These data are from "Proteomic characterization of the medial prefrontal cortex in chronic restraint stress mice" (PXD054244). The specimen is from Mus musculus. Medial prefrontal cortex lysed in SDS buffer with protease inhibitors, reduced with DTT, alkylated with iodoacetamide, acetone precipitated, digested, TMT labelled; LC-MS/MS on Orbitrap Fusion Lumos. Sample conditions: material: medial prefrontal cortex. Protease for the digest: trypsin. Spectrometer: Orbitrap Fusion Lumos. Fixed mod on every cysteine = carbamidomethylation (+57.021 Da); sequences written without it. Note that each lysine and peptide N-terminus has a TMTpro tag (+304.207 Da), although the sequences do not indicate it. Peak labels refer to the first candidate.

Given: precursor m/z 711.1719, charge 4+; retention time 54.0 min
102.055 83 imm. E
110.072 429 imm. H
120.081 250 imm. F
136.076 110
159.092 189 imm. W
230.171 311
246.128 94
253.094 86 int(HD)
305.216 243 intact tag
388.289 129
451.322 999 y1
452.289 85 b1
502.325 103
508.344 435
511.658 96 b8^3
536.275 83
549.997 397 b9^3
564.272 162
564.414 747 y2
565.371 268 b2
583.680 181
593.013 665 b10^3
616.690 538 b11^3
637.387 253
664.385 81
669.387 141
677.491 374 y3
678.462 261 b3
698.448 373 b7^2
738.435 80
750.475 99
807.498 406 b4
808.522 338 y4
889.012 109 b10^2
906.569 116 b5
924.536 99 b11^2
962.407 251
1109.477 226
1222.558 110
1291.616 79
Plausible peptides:
1. FLLEVGKHDEAWMILK (prob. 99%)
Elemental formula: C115[13C]21H216N24[15N]6O32S
Monoisotopic mass: 2840.6444 Da
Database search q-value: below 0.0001
Order not shown by the fragments: G6-K7